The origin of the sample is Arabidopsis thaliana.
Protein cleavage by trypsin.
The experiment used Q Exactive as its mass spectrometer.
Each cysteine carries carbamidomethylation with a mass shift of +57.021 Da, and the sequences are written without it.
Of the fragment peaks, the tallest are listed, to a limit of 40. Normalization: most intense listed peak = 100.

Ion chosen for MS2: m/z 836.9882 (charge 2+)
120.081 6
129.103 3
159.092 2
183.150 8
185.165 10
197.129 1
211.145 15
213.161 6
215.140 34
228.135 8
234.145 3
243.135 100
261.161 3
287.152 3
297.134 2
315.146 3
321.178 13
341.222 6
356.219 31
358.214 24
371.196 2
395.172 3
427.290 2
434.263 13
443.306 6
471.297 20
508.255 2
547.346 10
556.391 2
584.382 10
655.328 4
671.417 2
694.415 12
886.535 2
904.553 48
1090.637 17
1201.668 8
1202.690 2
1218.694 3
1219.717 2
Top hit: LELVQWPLFLLSSK
Certainty: near certain
Modified residues: none | Elemental formula: C82H129N17O20 | Precursor error: +1.1 ppm | Intensity explained: 94% | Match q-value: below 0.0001 | Observed mass: 1671.962 Da | Residues whose order the peaks leave open: L1-E2, P7-L8, S13-K14
Assigned peaks: {"234.145": "y2+", "321.178": "y3+", "434.263": "y4+", "547.346": "y5+", "694.415": "y6+", "904.553": "y8+", "1090.637": "y9+", "1218.694": "y10+", "243.135": "b2+", "356.219": "b3+", "129.103": "y1-H2O+", "886.535": "y8-H2O+", "1201.668": "y10-NH3+", "215.140": "a2+", "183.150": "int(PL-CO)", "185.165": "int(LV-CO)", "211.145": "int(PL)", "213.161": "int(LV)", "228.135": "int(VQ)", "261.161": "int(LF)", "287.152": "int(QW-CO)", "315.146": "int(QW)", "341.222": "int(LVQ)", "358.214": "int(PLF)", "471.297": "int(PLFL)", "584.382": "int(PLFLL)", "671.417": "int(PLFLLS)", "120.081": "imm. F", "159.092": "imm. W"}